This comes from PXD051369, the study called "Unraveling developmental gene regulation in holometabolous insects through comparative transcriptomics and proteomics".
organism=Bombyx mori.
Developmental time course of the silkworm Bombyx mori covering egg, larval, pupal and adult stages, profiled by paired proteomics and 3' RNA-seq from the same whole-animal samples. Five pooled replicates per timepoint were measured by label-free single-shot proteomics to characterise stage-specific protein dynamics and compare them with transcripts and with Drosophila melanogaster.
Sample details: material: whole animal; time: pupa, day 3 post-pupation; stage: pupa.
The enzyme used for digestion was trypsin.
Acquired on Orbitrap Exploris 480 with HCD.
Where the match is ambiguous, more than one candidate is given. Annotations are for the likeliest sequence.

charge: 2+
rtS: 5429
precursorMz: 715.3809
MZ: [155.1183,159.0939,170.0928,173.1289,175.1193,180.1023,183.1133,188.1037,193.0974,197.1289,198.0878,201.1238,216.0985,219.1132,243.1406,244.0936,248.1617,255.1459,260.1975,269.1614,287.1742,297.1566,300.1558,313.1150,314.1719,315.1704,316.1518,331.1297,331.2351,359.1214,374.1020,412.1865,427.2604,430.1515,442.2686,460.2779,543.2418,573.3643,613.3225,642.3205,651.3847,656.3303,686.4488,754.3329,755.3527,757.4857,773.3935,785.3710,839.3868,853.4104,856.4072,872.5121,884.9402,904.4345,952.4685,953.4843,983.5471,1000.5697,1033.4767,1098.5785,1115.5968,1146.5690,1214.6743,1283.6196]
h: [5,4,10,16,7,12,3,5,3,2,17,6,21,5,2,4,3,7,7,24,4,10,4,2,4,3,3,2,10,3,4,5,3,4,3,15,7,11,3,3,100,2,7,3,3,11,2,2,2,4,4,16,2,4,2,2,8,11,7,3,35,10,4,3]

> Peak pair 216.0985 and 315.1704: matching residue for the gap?
Measured gap 99.0719 versus residue mass 99.0684: a match to valine (V).

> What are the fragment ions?
260.1975 y2; 331.2351 y3; 460.2779 y4; 573.3643 y5; 686.4488 y6; 757.4857 y7; 872.5121 y8; 1000.5697 y9; 1115.5968 y10; 1214.6743 y11; 216.0985 b3; 315.1704 b4; 442.2686 y4-18; 983.5471 y9-17; 1098.5785 y10-17; 198.0878 b3-18; 297.1566 b4-18; 412.1865 b5-18; 839.3868 b9-18; 952.4685 b10-18; 188.1037 a3; 287.1742 a4; 173.1289 TV-28 internal; 183.1133 TV-18 internal; 201.1238 TV internal; 244.0936 DQ internal; 300.1558 DAL internal; 314.1719 IEA internal; 316.1518 TVD internal; 359.1214 DQD internal

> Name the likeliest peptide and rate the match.
GGTVDQDALIEALK, firm, 99%

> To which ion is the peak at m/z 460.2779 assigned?
m/z: 460.2779 | Ion: y4 | Description: the last 4 residues (EALK), charge 1+

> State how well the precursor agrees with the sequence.
The m/z calculates to 715.3803, so the error is +0.9 ppm.

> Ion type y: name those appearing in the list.
y2, y3, y4, y5, y6, y7, y8, y9, y10 and y11.